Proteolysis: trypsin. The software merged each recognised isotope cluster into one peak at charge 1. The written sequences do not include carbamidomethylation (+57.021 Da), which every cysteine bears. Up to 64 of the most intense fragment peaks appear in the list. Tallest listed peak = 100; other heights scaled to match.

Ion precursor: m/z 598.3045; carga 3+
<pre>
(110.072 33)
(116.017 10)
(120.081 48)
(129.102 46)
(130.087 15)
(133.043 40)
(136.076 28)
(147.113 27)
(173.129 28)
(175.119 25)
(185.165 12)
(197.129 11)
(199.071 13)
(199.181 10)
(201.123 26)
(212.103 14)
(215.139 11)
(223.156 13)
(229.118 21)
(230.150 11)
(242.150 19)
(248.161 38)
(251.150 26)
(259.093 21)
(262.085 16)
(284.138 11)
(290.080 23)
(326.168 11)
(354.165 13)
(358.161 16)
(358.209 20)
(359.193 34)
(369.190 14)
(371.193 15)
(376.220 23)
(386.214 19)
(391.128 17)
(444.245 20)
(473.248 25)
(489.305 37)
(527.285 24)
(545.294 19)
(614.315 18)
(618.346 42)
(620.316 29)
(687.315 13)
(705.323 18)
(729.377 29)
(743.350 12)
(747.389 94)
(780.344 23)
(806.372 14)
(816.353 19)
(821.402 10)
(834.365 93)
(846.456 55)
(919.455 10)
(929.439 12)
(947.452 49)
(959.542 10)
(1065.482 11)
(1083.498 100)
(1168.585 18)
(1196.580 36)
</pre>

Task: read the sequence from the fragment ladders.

The precursor sits at m/z 598.3045 with charge 3+, so the neutral mass is 1791.892 Da.

y ions: C-terminus first, starting mass water plus a proton (19.018):
y1 147.113: +128.095 = K
y2 248.161: +101.048 = T
y3 376.220: +128.059 = Q
y4 489.305: +113.085 = L/I
y5 618.346: +129.041 = E
y6 747.389: +129.043 = E
y7 846.456: +99.067 = V
y8 959.542: +113.086 = L/I
From the last y ion to the whole peptide (MH+): 833.36 = residues not identified by this step

Starting from a proton (1.007), the b series reads from the N-terminus:
b2 230.150: +229.143 = maybe K + T; order not shown
b4 444.245: +214.095 = maybe D + V; order not shown
b5 545.294: +101.049 = T
b6 705.323: +160.029 = C(+57.02)
b7 834.365: +129.042 = E
b8 947.452: +113.087 = L/I

These singly charged ions give only part of the sequence: [gap 229.143][gap 214.095]TCELVEELQTK. I and L are not distinguished.

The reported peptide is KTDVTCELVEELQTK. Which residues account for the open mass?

KT weighs 229.143, for the gap of 229.143.
DV weighs 214.095, for the gap of 214.095.
The peptide's calculated mass is 1791.892 Da.

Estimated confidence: high, 99%
What each peak is: 129.102 y1-H2O; 130.087 y1-NH3; 133.043 immonium C(cam); 147.113 y1; 173.129 int(VT-CO); 201.123 int(VT); 229.118 int(VE); 230.150 b2; 242.150 int(LQ); 248.161 y2; 259.093 int(EE); 262.085 int(TC); 290.080 int(CE); 358.161 int(VEE); 358.209 y3-H2O; 359.193 y3-NH3; 371.193 int(ELQ); 376.220 y3; 391.128 int(TCE); 444.245 b4; 489.305 y4; 527.285 b5-H2O; 545.294 b5; 618.346 y5; 687.315 b6-H2O; 705.323 b6; 729.377 y6-H2O; 747.389 y6; 806.372 a7; 816.353 b7-H2O; 834.365 b7; 846.456 y7; 919.455 a8; 929.439 b8-H2O; 947.452 b8; 959.542 y8